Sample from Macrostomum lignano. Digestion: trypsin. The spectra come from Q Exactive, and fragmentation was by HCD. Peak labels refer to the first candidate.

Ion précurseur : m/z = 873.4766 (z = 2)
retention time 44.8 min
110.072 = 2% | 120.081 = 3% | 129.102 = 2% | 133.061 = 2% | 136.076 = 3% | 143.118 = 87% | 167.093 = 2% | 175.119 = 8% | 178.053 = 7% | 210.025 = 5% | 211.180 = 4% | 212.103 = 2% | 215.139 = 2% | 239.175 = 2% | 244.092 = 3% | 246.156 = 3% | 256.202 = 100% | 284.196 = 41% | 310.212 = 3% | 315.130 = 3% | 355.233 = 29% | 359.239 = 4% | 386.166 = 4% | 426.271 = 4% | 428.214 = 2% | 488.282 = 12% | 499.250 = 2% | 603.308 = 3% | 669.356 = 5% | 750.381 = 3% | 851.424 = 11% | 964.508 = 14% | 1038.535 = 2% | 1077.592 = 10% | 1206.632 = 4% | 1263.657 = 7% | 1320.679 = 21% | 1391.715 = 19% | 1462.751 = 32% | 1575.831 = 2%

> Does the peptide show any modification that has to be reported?
Yes, record carbamidomethylation on the N-terminus.

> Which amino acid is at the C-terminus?
The residue is arginine (R).

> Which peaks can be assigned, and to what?
y1 +R (175.119), y2 +A (246.156), y3 +L (359.239), y4 +E (488.282), y5 +D (603.308), y6 +F (750.381), y7 +T (851.424), y8 +I (964.508), y9 +I (1077.592), y10 +E (1206.632), y11 +G (1263.657), y12 +G (1320.679), y13 +A (1391.715), y14 +A (1462.751), y15 +L (1575.831), b2 +[Carbamidomethyl]-LL (284.196), b3 +A (355.233), b4 +A (426.271), b7 +GGE (669.356), a1 (143.118), a2 (256.202), int(IT) (215.139), int(GGE) (244.092), int(AGGE) (315.130), Imm-F (120.081)

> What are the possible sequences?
{"[Carbamidomethyl]-LLAAGGEIITFDELAR": "85%"}

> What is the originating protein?
Ribosomal_L18e/L15P domain-containing protein (A0A1I8I563), residues 127 to 142; number of other genes with the same peptide: 6.

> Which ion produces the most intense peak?
mz=256.202; ion=a2; description=the first 2 residues (LL), charge 1+, minus CO

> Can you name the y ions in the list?
y1, y2, y3, y4, y5, y6, y7, y8, y9, y10, y11, y12, y13, y14 and y15.